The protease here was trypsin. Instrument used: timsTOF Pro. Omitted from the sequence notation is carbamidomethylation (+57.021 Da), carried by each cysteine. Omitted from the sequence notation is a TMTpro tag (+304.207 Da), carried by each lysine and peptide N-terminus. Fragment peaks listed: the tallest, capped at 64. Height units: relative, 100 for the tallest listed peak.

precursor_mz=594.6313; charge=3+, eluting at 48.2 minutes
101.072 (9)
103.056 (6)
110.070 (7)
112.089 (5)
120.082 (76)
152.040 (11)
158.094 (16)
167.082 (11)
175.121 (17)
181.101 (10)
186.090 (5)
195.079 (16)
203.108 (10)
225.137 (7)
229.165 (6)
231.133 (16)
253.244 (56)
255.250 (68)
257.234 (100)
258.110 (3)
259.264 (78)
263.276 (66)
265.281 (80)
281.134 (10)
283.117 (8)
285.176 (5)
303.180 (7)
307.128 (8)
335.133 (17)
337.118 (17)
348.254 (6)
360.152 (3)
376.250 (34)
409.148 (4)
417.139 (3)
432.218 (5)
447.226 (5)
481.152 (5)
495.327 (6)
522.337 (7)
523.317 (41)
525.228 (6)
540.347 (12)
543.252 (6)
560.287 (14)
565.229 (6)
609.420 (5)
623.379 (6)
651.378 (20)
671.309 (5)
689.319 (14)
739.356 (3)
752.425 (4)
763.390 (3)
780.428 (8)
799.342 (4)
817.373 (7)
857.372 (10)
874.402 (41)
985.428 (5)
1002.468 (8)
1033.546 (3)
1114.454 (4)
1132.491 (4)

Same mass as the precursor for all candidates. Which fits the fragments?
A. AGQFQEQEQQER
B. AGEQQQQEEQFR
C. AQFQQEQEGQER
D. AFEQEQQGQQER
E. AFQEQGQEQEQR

E. Matched ions (b and y): 6 for A, 2 for B, 4 for C, 7 for D and 12 for E.

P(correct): 99%
Identified fragments: 101.07 [imm(Q)], 120.08 [imm(F)], 158.09 [y1-NH3], 175.12 [y1], 303.18 [y2], 348.25 [a1], 376.25 [b1], 432.22 [y3], 495.33 [a2], 523.32 [b2], 543.25 [y4-NH3], 560.29 [y4], 623.38 [a3], 651.38 [b3], 671.31 [y5-H2O], 689.32 [y5], 752.43 [a4], 763.39 [b4-NH3], 780.43 [b4], 817.37 [y6], 857.37 [y7-NH3], 874.40 [y7], 985.43 [y8-NH3], 1002.47 [y8], 1114.45 [y9-NH3]